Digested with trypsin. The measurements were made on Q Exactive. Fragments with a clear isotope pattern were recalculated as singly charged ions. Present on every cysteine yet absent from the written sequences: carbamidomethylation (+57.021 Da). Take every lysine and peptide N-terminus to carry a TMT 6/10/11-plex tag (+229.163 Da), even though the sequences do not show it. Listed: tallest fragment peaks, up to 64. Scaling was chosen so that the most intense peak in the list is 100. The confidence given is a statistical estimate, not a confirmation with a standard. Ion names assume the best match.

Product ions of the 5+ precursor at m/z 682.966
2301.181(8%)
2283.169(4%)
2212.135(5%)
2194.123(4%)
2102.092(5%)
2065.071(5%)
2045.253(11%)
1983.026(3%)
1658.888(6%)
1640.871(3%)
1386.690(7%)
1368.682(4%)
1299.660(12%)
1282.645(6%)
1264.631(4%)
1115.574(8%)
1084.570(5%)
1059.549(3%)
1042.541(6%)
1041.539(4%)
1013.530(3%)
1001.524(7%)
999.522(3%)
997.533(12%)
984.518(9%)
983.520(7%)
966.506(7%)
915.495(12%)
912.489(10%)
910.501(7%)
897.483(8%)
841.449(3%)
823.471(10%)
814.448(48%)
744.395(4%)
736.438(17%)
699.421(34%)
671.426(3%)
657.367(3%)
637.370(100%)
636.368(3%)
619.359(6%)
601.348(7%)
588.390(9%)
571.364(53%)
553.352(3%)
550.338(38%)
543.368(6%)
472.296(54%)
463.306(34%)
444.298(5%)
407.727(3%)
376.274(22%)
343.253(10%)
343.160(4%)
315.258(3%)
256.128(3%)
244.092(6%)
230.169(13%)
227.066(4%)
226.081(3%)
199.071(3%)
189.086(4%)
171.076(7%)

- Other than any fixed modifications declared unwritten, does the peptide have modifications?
  Nope.

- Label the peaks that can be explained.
  376.27 y1+ +K
463.31 y2+ +S
550.34 y3+ +S
637.37 y4+ +S
736.44 y5+ +V
823.47 y6+ +S
910.50 y7+ +S
997.53 y8+ +S
343.25 b1+ +I
472.30 b2+ +E
571.36 b3+ +V
699.42 b4+ +Q
814.45 b5+ +D
915.50 b6+ +T
1059.55 b8+ +SG
1658.89 b14+
2102.09 b19+
1115.57 b20++ +Q
2301.18 b21+ +A
619.36 y4-H2O+
553.35 b3-H2O+
897.48 b6-H2O+
984.52 b7-H2O+
1041.54 b8-H2O+
1640.87 b14-H2O+
1983.03 b18-H2O+
2212.14 b20-H2O+
2283.17 b21-H2O+
315.26 a1+
444.30 a2+
543.37 a3+
671.43 a4+
171.08 internal TS-H2O
189.09 internal TS
244.09 internal QD
256.13 internal PSA
343.16 internal VQD
230.17 whole tag

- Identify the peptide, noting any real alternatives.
  IEVQDTSGGTTALRPSASTQALSSSVSSSK - high

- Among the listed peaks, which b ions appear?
  b1, b2, b3, b4, b5, b6, b8, b14, b19, b20 and b21.

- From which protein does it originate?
  DNA damage-binding protein 1 (DDB1, Q16531), residues 740 to 769.

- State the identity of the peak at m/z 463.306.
  m/z: 463.306 | Ion: y2+ | Description: the last 2 residues (SK), charge 1+